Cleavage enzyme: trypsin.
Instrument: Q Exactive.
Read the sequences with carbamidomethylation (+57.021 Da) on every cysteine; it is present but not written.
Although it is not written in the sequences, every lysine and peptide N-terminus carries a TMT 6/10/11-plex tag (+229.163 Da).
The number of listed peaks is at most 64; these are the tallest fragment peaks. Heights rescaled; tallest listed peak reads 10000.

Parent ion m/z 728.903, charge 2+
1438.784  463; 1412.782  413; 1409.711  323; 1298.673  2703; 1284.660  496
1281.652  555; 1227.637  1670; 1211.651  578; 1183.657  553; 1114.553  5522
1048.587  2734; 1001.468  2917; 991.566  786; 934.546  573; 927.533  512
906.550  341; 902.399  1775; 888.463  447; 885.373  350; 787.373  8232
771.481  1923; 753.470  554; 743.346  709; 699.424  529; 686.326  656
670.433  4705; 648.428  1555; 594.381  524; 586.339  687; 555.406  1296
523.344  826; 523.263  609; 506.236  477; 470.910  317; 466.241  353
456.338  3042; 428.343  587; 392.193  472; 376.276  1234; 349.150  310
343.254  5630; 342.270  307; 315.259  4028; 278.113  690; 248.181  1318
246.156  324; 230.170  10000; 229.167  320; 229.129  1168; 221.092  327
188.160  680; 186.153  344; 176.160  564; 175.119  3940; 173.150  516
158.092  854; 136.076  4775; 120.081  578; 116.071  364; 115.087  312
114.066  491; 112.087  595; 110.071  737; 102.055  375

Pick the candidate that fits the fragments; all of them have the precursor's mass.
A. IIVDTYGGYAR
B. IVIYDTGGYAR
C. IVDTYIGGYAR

Answer: A
The b and y ion matches total 18 for A, 12 for B and 10 for C.

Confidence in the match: confident, 99%
Labelled peaks:
230.170  tag ion
787.373  y7
343.254  b1
1114.553  y10
136.076  Imm-Y
670.433  b4
315.259  a1
175.119  y1
456.338  b2
1001.468  y9
1048.587  b8
771.481  b5
902.399  y8
555.406  b3
229.129  y2-NH3
158.092  y1-NH3
991.566  b7
278.113  internal YGG
686.326  y6
523.263  y5
112.087  Imm-R-NH3
428.343  a2
1211.651  b9
934.546  b6
753.470  b5-H2O
1183.657  a9
506.236  y5-NH3
392.193  y3-NH3
466.241  y4
885.373  y8-NH3
906.550  a6
221.092  internal YG
246.156  y2
349.150  internal GGYA